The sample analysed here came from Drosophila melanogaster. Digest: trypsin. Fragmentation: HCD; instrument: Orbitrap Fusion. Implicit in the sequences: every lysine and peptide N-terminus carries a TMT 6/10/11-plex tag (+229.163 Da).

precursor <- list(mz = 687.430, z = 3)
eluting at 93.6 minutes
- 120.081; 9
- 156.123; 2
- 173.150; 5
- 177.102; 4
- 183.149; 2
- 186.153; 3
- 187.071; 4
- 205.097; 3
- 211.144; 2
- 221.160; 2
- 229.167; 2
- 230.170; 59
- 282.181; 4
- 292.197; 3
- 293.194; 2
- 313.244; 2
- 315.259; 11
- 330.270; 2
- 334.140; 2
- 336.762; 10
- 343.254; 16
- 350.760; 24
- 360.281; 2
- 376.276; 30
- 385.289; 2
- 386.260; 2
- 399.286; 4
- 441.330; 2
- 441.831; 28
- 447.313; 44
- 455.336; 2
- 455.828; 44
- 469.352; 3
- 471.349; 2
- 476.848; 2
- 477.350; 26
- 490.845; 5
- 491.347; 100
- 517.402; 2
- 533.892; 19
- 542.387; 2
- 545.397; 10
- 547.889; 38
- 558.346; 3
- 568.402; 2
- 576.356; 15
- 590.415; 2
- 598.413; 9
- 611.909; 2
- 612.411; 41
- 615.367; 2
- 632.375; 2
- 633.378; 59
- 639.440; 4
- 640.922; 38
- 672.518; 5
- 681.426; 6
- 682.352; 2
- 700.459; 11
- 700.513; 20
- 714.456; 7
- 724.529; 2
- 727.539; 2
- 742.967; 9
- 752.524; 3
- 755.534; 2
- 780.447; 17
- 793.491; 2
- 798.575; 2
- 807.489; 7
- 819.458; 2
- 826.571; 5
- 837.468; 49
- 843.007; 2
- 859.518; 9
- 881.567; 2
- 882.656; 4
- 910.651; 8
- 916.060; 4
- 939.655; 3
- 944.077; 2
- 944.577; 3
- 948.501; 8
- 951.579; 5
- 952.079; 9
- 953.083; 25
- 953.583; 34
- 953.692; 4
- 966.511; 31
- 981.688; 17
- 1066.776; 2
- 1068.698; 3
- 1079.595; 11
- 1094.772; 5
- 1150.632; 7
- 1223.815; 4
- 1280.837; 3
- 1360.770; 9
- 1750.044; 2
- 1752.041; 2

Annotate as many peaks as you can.
376.276	y1
447.313	y2
576.356	y3
633.378	y4
780.447	y5
837.468	y6
966.511	y7
1079.595	y8
1150.632	y9
1360.770	y11
859.518	y12^2
343.254	b1
700.513	b2
350.760	b2^2
399.286	b3^2
910.651	b4
455.828	b4^2
981.688	b5
491.347	b5^2
1094.772	b6
547.889	b6^2
1223.815	b7
612.411	b7^2
1280.837	b8
640.922	b8^2
714.456	b9^2
742.967	b10^2
807.489	b11^2
843.007	b12^2
558.346	y3-H2O
615.367	y4-H2O
819.458	y6-H2O
948.501	y7-H2O
315.259	a1
672.518	a2
882.656	a4
953.692	a5
1066.776	a6
681.426	parent-H2O^3
177.102	internal GF-CO
183.149	internal PL-CO
187.071	internal EG
205.097	internal GF
211.144	internal PL
282.181	internal PLA
334.140	internal EGF
568.402	internal KPL
639.440	internal KPLA
120.081	immonium F
230.170	intact tag

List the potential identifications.
IKPLAIEGFGEAK
How sure: 99%